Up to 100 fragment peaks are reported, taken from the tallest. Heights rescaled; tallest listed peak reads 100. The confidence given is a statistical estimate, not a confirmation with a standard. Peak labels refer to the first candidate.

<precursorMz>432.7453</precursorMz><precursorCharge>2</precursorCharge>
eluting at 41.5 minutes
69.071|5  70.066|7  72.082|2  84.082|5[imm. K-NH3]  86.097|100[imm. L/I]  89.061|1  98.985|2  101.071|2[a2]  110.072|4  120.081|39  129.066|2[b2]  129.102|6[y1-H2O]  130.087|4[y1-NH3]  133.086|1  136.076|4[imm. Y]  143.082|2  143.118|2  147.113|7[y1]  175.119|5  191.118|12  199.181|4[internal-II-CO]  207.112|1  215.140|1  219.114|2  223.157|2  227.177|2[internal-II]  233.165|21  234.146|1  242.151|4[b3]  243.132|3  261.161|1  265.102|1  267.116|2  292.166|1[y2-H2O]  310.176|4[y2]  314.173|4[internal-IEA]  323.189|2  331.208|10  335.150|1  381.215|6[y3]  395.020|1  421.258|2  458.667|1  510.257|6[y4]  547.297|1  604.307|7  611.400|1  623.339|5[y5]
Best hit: AGIIEAYK [99%]
Mods: none
Formula: C40H65N9O12
Theoretical neutral mass: 863.4753 Da
Precursor error: +0.9 ppm
Share of listed intensity explained: 53%
Bond coverage: 6 of 7
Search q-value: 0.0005
Species: Helicobacter pylori
Observed mass: 863.476 Da
Order not fixed by the main ion series: A1-G2

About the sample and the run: Recorded for this sample: organism: Helicobacter pylori. Protein cleavage by trypsin.